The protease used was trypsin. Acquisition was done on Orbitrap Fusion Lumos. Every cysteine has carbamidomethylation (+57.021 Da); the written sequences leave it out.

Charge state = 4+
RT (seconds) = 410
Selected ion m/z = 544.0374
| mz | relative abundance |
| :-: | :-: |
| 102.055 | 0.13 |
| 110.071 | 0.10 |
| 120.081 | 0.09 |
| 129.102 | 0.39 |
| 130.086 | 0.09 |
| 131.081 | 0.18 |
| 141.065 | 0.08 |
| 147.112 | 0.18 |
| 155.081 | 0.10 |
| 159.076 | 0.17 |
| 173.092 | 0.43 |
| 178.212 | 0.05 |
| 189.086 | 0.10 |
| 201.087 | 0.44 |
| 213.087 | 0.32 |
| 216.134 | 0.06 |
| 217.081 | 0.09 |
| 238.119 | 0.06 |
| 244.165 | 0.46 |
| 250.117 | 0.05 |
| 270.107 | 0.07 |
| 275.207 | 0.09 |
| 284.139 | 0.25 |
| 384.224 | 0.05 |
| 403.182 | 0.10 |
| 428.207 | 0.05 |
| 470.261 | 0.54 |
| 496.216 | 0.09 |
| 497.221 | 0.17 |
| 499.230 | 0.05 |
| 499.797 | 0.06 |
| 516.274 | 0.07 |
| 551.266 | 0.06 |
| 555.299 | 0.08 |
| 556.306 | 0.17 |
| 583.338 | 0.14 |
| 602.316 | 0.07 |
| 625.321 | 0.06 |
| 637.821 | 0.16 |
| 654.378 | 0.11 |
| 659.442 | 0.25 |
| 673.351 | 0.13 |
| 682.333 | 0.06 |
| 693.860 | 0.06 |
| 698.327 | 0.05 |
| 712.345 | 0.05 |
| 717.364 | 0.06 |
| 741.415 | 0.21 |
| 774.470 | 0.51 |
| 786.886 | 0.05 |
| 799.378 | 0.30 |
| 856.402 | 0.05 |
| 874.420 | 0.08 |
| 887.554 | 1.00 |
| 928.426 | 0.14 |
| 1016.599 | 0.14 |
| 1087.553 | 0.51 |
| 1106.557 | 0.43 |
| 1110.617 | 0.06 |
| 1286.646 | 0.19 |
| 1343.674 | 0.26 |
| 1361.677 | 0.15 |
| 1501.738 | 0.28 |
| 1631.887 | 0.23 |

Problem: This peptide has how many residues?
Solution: 22 residues in total.

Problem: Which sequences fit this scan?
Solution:
1. KNEALPSAHGTPASASALPEPK (confident, 99%)

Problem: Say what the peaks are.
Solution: 147.112: y1, 244.165: y2, 470.261: y4, 583.338: y5, 654.378: y6, 741.415: y7, 717.364: y15(2+), 556.306: b5, 1106.557: b11, 602.316: b12(2+), 637.821: b13(2+), 1361.677: b14, 129.102: y1-18, 130.086: y1-17, 673.351: y14-17(2+), 1343.674: b14-18, 1501.738: b16-18, 786.886: b17-18(2+), 102.055: imm E, 110.071: imm H

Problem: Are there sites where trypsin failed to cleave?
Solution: Missed cleavage count: 1; located after K1.